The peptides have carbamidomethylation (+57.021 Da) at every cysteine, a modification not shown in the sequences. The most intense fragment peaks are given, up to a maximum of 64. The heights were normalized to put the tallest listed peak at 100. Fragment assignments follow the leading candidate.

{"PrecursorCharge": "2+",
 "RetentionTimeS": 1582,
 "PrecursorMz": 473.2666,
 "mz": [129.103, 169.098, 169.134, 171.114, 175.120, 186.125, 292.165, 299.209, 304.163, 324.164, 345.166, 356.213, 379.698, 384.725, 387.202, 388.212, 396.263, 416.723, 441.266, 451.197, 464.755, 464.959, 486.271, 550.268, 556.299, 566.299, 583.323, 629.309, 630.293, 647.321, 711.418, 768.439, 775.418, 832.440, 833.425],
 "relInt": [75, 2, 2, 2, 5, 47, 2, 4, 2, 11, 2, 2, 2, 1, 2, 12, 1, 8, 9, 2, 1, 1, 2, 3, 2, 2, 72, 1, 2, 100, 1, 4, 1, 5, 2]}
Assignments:
b2+: 171.114
y1+: 175.120
int(GK): 186.125
y5-CH4SO++: 292.165
b3+: 299.209
y2+: 304.163
y5++: 324.164
y6-CH4SO++: 356.213
y6-NH3++: 379.698
y7-CH4SO++: 384.725
y3-CH4SO+: 387.202
y6++: 388.212
b4+: 396.263
y7++: 416.723
precursor-CH4SO++: 441.266
y3+: 451.197
precursor-NH3++: 464.755
y4-CH4SO+: 486.271
y4+: 550.268
y5-CH4SO+: 583.323
y5-H2O+: 629.309
y5-NH3+: 630.293
y5+: 647.321
y6-CH4SO+: 711.418
y7-CH4SO+: 768.439
y6+: 775.418
y7+: 832.440
Best candidate: LGKPVM[Oxidation]ER
Posterior probability: 0.99
Modified residues: oxidation on M6 | Chemical formula: C40H72N12O12S | Monoisotopic mass: 944.5113 Da | Precursor mass error: +7.7 ppm | Source protein: Guanidinoacetate N-methyltransferase (GAMT, Q14353) | Protein's organism: Homo sapiens

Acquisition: Sample organism: Homo sapiens. Fragmentation was done with HCD.